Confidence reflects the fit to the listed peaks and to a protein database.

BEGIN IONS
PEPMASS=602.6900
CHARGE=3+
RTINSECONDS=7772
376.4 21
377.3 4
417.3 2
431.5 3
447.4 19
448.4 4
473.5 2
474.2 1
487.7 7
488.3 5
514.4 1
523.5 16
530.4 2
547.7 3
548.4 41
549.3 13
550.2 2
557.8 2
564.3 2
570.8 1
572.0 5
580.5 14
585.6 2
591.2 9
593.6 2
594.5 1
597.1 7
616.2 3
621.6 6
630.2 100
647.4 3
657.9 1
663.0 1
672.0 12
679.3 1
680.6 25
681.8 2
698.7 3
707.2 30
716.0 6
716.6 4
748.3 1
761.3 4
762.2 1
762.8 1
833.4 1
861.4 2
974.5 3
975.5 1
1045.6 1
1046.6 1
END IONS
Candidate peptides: {"[TMT6plex]-AW[Trp->Kynurenin]EQILANVTAK[TMT6plex]": 0.85}
Precursor mass error: +1.6 ppm
Backbone bonds with an ion: 7 of 11
Observed mass: 1805.048 Da
Order not fixed by the main ion series: A1-I5
Explained peaks: 376.4 (y1) | 447.4 (y2) | 548.4 (y3) | 647.4 (y4) | 761.3 (y5) | 861.4 (b5) | 974.5 (b6) | 487.7 (b6^2) | 523.5 (b7^2) | 580.5 (b8^2) | 630.2 (b9^2) | 680.6 (b10^2) | 716.0 (b11^2) | 707.2 (b11-H2O^2) | 377.3 (y1 iso1) | 448.4 (y2 iso1) | 549.3 (y3 iso1) | 762.2 (y5 iso1) | 975.5 (b6 iso1)

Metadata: Derived from Paratrimastix pyriformis. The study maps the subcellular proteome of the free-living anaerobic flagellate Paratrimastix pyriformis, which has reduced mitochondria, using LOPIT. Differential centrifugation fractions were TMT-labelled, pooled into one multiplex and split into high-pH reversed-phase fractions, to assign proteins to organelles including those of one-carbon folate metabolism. Recorded for this sample: material: cells; tmt channels: differential centrifugation subcellular fractions (LOPIT). The peptides come from proteins digested with trypsin. Run on Orbitrap Fusion, fragmented with CID. MS2 resolution: low (0.5 m/z tolerance).